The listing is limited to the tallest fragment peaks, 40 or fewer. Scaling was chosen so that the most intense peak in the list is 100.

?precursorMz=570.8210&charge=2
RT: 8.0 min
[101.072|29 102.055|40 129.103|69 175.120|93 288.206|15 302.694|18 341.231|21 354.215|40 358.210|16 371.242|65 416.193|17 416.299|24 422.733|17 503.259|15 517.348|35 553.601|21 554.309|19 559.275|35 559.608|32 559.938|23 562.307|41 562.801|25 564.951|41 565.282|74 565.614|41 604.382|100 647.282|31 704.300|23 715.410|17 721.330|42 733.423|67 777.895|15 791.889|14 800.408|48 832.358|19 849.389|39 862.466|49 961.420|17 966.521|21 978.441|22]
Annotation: {"175.120": "y1 +R", "800.408": "y6", "341.231": "b3 +IAR", "966.521": "b8", "562.307": "precursor-NH3²⁺", "102.055": "Imm-E"}
Sequence: IARPVHYER, 0.90
Mods: none
Chemical formula: C51H81N17O13
Calculated monoisotopic mass: 1139.6200 Da
Mass error: +6.5 ppm
Intensity explained: 19%
Backbone bonds with an ion: 2 of 8
Observed mass: 1139.627 Da

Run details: Species listed for the study: Nitratidesulfovibrio vulgaris str. Hildenborough and Methanococcus maripaludis S2. Conditions of this sample: material: whole cells; medium: CCMA medium, anaerobic, 37 °C; time: stationary phase. The proteins underwent trypsin digestion. Run on Orbitrap Exploris 480, fragmented with HCD.